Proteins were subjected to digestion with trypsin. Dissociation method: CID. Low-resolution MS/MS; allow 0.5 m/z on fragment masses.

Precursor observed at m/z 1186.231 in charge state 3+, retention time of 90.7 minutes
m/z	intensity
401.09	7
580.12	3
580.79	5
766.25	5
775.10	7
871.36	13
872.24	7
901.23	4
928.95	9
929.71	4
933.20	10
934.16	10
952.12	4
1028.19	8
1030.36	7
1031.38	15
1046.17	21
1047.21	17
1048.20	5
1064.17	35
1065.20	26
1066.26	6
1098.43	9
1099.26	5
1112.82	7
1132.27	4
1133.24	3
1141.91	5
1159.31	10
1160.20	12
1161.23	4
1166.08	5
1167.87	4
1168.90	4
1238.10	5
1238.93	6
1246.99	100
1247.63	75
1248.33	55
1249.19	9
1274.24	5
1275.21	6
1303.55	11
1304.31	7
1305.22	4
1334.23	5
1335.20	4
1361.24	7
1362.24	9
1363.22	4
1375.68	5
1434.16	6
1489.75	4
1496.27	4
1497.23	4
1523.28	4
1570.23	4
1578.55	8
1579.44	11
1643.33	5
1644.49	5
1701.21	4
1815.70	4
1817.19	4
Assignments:
ion	m/z
y3	401.09
y7	775.10
y9	933.20
y11	1159.31
y11++	580.12
y12	1274.24
y13	1361.24
y15++	766.25
y17++	871.36
y18++	928.95
y20++	1031.38
y24++	1246.99
y27++	1375.68
y29++	1489.75
b10	1064.17
b17	1815.70
b21++	1098.43
b22++	1141.91
b24++	1248.33
b31++	1578.55
b32++	1643.33
b10-H2O	1046.17
y25++ or b25-H2O++	1303.55
b10-H2O 13C	1047.21
b10 13C	1065.20
Match: QSLSYLDGSLPGDYGFDPLGLSDPEGTGGFIEPR (99%)
Theoretical neutral mass: 3555.6682 Da | Matched intensity: 58% | Bond coverage: 15 of 33 | Neutral mass: 3555.671 Da | Residues whose order the peaks leave open: Q1-Y5, L6-D7, G8-L10, P11-Y14, G15-F16, P18-L19, G20-L21, G26-T27, G28-I31, P33-R34